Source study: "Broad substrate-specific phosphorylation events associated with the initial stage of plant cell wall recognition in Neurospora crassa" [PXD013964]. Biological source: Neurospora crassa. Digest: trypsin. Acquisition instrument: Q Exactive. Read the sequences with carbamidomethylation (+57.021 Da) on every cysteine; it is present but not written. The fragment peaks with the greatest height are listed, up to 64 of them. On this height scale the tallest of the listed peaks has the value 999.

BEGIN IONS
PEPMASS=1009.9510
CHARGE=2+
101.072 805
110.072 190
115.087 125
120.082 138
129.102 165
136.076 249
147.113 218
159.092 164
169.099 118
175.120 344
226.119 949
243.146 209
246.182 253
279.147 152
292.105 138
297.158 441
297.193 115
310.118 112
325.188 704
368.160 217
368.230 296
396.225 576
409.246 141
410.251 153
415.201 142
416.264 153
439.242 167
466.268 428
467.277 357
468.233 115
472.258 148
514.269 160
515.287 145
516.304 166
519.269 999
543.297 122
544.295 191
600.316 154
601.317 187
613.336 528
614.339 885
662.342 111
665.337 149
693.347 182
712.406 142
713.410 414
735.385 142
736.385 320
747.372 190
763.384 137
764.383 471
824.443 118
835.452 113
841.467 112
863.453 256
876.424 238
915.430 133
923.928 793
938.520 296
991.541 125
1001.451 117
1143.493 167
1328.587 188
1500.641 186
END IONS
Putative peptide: GDHSNFVRDDELDASWR (prob. 0.90)
PTMs: none
Elemental formula: C85H123N27O31
Calculated mass: 2017.8878 Da
Share of listed intensity explained: 23%
Neutral mass: 2017.887 Da
Fragment assignments: 110.072 imm. H; 120.082 imm. F; 159.092 imm. W; 175.120 y1; 292.105 b3-H2O; 310.118 b3; 519.269 y4; 747.372 y6; 876.424 y7; 915.430 y15-NH3²⁺; 923.928 y15²⁺; 1001.451 precursor-NH3²⁺; 1143.493 b10; 1500.641 b13